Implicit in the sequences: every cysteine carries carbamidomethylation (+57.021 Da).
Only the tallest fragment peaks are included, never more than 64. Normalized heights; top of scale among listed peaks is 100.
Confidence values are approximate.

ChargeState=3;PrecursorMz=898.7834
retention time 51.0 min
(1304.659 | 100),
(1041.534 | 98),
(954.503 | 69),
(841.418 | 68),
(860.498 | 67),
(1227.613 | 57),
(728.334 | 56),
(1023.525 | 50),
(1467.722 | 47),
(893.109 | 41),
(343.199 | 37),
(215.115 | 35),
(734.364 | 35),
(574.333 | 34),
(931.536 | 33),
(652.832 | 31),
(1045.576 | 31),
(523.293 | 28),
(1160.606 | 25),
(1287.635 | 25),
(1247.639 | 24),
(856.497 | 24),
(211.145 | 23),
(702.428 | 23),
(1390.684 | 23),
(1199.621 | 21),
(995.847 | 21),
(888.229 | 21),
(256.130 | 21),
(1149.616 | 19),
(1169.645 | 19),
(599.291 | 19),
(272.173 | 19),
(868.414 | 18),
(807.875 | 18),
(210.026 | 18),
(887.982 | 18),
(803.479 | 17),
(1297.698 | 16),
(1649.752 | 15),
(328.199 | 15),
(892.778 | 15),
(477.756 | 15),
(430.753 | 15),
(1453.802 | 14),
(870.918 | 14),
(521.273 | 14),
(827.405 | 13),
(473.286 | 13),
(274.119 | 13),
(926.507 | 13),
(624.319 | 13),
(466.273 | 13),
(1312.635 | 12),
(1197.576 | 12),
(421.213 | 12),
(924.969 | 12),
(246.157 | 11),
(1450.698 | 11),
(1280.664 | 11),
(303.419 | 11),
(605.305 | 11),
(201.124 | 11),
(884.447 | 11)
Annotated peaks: 201.124 -> internal-LS, 246.157 -> y2, 274.119 -> internal-SW, 421.213 -> b7++, 430.753 -> y8++, 466.273 -> y9++, 473.286 -> y4, 477.756 -> b8++, 521.273 -> b9++, 523.293 -> y10++, 574.333 -> y5, 599.291 -> b5, 605.305 -> b10-H2O++, 624.319 -> y12++, 652.832 -> y13++, 702.428 -> y6, 728.334 -> b6, 734.364 -> y14++, 803.479 -> y7, 827.405 -> y15++, 841.418 -> b7, 860.498 -> y8, 870.918 -> y16++, 892.778 -> p-H2O+++, 893.109 -> p-NH3+++, 926.507 -> a8, 931.536 -> y9, 954.503 -> b8, 1023.525 -> b9-H2O, 1041.534 -> b9, 1045.576 -> y10, 1160.606 -> y11, 1199.621 -> a10, 1227.613 -> b10, 1247.639 -> y12, 1287.635 -> y13-NH3, 1304.659 -> y13, 1390.684 -> b11, 1450.698 -> y14-NH3, 1467.722 -> y14, 1649.752 -> b14
Interpretation: (carb)-GDRVQEILSWYGSDNAGTKTNLAR, high, 85%
Elemental formula: C114H180N36O40
Calculated mass: 2693.3158 Da
Precursor mass error: +4.7 ppm
Matched intensity: 75%
Backbone bonds with an ion: 17 of 23
Organism: Candidatus Nitrospira
Observed mass: 2693.328 Da

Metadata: The sample was taken from Candidatus Nitrospira inopinata. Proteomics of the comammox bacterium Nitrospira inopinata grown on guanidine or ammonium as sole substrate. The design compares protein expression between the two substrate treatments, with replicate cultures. The proteins had been digested by trypsin. These are HCD spectra acquired on Q Exactive HF.